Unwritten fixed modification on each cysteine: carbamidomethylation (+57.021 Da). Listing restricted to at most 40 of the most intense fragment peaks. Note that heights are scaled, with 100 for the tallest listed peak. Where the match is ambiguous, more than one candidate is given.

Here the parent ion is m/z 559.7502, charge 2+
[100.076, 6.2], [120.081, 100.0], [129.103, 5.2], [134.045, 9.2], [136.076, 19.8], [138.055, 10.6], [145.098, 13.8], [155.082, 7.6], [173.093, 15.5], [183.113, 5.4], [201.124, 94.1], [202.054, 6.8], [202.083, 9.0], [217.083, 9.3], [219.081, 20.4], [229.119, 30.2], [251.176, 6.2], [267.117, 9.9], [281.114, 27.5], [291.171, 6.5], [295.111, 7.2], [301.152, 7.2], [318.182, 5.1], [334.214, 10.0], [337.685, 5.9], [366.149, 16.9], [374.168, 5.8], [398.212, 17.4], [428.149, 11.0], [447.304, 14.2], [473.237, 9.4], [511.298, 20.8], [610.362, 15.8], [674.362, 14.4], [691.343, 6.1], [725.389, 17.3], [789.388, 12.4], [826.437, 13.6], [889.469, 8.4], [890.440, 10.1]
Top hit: ATSNVFAM[Oxidation]FD [0.99]
Elemental formula: C49H71N11O17S; Precursor error: +9.7 ppm; Cleavages seen: 6 of 9; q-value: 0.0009; Order taken from the database: A1-T2, S3-N4, F6-A7
What each peak is:
[100.076, 6.2] unassigned, [120.081, 100.0] F immonium, [129.103, 5.2] unassigned, [134.045, 9.2] y1+, [136.076, 19.8] unassigned, [138.055, 10.6] unassigned, [145.098, 13.8] a2+, [155.082, 7.6] b2-H2O+, [173.093, 15.5] b2+, [183.113, 5.4] unassigned, [201.124, 94.1] unassigned, [202.054, 6.8] unassigned, [202.083, 9.0] unassigned, [217.083, 9.3] unassigned, [219.081, 20.4] unassigned, [229.119, 30.2] unassigned, [251.176, 6.2] unassigned, [267.117, 9.9] unassigned, [281.114, 27.5] y2+, [291.171, 6.5] unassigned, [295.111, 7.2] unassigned, [301.152, 7.2] int(SNV), [318.182, 5.1] int(VFA), [334.214, 10.0] unassigned, [337.685, 5.9] unassigned, [366.149, 16.9] int(FAM[Oxidation]), [374.168, 5.8] b4+, [398.212, 17.4] unassigned, [428.149, 11.0] y3+, [447.304, 14.2] unassigned, [473.237, 9.4] b5+, [511.298, 20.8] unassigned, [610.362, 15.8] unassigned, [674.362, 14.4] unassigned, [691.343, 6.1] b7+, [725.389, 17.3] unassigned, [789.388, 12.4] unassigned, [826.437, 13.6] unassigned, [889.469, 8.4] unassigned, [890.440, 10.1] unassigned

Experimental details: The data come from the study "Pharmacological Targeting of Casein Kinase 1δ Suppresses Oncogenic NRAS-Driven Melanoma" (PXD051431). The specimen is from Homo sapiens. Conditions of this sample: strain: SK-MEL-103; material: cells; treatment: bait: FLAG-S-NRAS Q61R; extract: tandem affinity purification (anti-FLAG then S-protein). Digestion of the proteins employed trypsin. MS/MS on Q Exactive, fragmentation by HCD.